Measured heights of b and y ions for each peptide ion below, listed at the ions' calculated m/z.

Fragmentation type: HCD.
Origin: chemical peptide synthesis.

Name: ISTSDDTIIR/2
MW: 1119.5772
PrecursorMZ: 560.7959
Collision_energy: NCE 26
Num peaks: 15
175.119 100 y1
201.123 470 b2
288.203 80 y2
302.171 20 b3
389.203 10 b4
401.287 50 y3
410.214 30 y7²⁺
460.738 220 y8²⁺
502.335 120 y4
504.254 70 y9²⁺
617.362 150 y5
732.389 310 y6
819.421 559 y7
920.468 999 y8
1007.500 819 y9

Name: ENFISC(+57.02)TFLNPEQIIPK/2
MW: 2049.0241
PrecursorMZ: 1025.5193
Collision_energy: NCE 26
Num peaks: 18
147.113 40 y1
244.093 130 b2
244.166 999 y2
357.250 200 y3
391.161 490 b3
470.334 60 y4
504.245 160 b4
591.277 70 b5
824.488 579 y7
830.442 140 y14²⁺
938.531 440 y8
1051.615 270 y9
1198.683 340 y10
1226.551 160 b10
1299.731 320 y11
1459.761 420 y12
1546.793 669 y13
1806.873 80 b15

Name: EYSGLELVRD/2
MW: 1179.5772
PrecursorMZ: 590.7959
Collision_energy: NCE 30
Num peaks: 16
134.045 20 y1
290.146 290 y2
293.113 140 b2
372.716 40 y6²⁺
380.145 30 b3
389.214 290 y3
437.167 20 b4
444.743 30 y8²⁺
502.298 529 y4
526.275 20 y9²⁺
550.251 20 b5
631.341 989 y5
744.425 210 y6
801.446 480 y7
888.479 999 y8
1051.542 20 y9

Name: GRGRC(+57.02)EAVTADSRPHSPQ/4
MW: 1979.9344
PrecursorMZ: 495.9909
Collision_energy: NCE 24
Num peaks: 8
244.129 333 y2
331.161 83 y3
404.707 666 y7²⁺
550.934 208 b15³⁺
565.273 83 y5
570.937 83 y15³⁺
579.945 624 b16³⁺
587.283 999 b5

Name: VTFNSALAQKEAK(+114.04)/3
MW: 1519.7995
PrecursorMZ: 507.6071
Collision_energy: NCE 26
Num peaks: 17
201.123 809 b2
261.156 390 y1
332.193 110 y2
394.717 150 y6²⁺
451.259 100 y7²⁺
461.235 90 y3
530.293 230 y9²⁺
587.315 330 y10²⁺
589.330 310 y4
620.304 90 b6
660.849 999 y11²⁺
711.373 569 y12²⁺
717.389 360 y5
788.426 769 y6
901.510 340 y7
972.547 200 y8
1059.579 140 y9

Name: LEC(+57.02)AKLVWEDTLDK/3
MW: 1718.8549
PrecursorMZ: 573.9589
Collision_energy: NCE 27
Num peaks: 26
147.113 40 y1
243.134 250 b2
262.140 50 y2
358.194 20 b6²⁺
375.224 20 y3
403.165 40 b3
407.728 20 b7²⁺
453.714 60 y7²⁺
474.202 20 b4
476.271 60 y4
500.768 20 b8²⁺
565.289 20 b9²⁺
591.298 110 y5
602.297 40 b5
623.838 50 y10²⁺
659.356 100 y11²⁺
715.381 90 b6
720.341 160 y6
739.371 999 y12²⁺
803.893 400 y13²⁺
814.449 100 b7
906.420 270 y7
1000.528 20 b8
1005.489 80 y8
1118.573 60 y9
1246.668 10 y10

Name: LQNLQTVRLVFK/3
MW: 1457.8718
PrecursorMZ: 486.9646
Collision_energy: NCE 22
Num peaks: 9
147.113 10 y1
242.150 182 b2
294.181 20 y2
356.193 20 b3
431.779 20 y7²⁺
495.808 40 y8²⁺
552.350 71 y9²⁺
609.372 999 y10²⁺
673.401 303 y11²⁺

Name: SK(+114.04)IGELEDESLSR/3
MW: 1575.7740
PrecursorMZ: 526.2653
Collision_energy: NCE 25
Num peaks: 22
175.119 70 y1
262.151 250 y2
315.166 40 b5²⁺
330.177 190 b2
353.672 60 y6²⁺
371.708 70 b6²⁺
375.235 200 y3
418.193 50 y7²⁺
436.230 60 b7²⁺
443.261 160 b3
462.267 789 y4
474.735 80 y8²⁺
493.743 120 b8²⁺
558.264 50 b9²⁺
591.310 340 y5
624.309 160 y11²⁺
629.325 589 b5
706.337 999 y6
742.409 529 b6
835.379 320 y7
871.452 210 b7
986.479 150 b8

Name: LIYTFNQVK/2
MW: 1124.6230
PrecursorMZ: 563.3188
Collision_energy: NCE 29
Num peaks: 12
147.113 50 y1
227.175 240 b2
246.181 20 y2
374.240 30 y3
390.239 20 b3
450.235 50 y7²⁺
488.283 80 y4
635.351 200 y5
736.399 280 y6
880.456 20 b7
899.462 999 y7
1012.546 60 y8

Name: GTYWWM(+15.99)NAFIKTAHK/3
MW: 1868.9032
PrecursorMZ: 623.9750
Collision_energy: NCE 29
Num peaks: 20
147.113 231 y1
159.076 74 b2
284.172 63 y2
355.209 42 y3
422.756 42 y7²⁺
456.257 84 y4
458.274 21 y8²⁺
508.219 63 b4
515.296 74 y9²⁺
584.352 105 y5
588.813 305 y10²⁺
681.853 999 y11²⁺
697.436 95 y6
774.893 558 y12²⁺
844.504 126 y7
856.424 179 y13²⁺
862.406 32 b14²⁺
915.541 53 y8
1029.584 158 y9
1176.619 74 y10

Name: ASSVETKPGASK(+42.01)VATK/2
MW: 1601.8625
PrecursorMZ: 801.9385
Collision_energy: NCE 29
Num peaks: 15
147.113 30 y1
248.160 40 y2
319.198 100 y3
345.177 30 b4
418.266 30 y4
474.219 50 b5
565.332 30 y11²⁺
575.267 30 b6
629.854 30 y12²⁺
722.904 80 y14²⁺
766.420 20 y15²⁺
900.515 999 y9
1028.610 120 y10
1129.658 130 y11
1258.700 110 y12

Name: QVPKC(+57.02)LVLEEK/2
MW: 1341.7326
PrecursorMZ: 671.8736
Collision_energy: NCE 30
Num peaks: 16
147.113 719 y1
228.134 240 b2
276.155 639 y2
325.187 150 b3
405.198 40 y3
509.784 70 y8²⁺
518.282 120 y4
558.310 919 y9²⁺
607.844 130 y10²⁺
617.350 120 y5
730.435 160 y6
890.465 210 y7
1018.560 240 y8
1067.592 130 b9
1115.613 999 y9
1196.634 260 b10

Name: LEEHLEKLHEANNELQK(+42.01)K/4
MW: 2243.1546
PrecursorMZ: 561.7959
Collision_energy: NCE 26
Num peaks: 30
147.113 60 y1
223.142 30 y3²⁺
243.134 90 b2
279.684 80 y4²⁺
317.218 190 y2
401.227 10 y6²⁺
443.898 30 b11³⁺
445.277 619 y3
481.912 60 b12³⁺
509.235 40 b4
519.927 310 b13³⁺
558.361 949 y4
562.941 360 b14³⁺
565.304 40 b9²⁺
600.636 30 b15³⁺
622.320 40 b5
629.825 40 b10²⁺
665.344 70 b11²⁺
668.017 60 y16³⁺
687.404 80 y5
700.024 50 b17³⁺
711.031 80 y17³⁺
722.365 390 b12²⁺
751.362 30 b6
779.386 999 b13²⁺
801.446 20 y6
843.908 879 b14²⁺
900.450 50 b15²⁺
964.479 30 b16²⁺
992.541 10 b8

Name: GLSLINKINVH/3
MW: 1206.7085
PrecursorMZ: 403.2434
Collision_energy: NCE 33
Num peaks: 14
156.077 999 y1
171.113 180 b2
255.145 120 y2
258.145 40 b3
305.687 20 y5²⁺
362.709 140 y6²⁺
369.188 220 y3
419.251 120 y7²⁺
475.793 30 y8²⁺
482.272 210 y4
519.309 70 y9²⁺
610.367 140 y5
724.410 280 y6
837.494 110 y7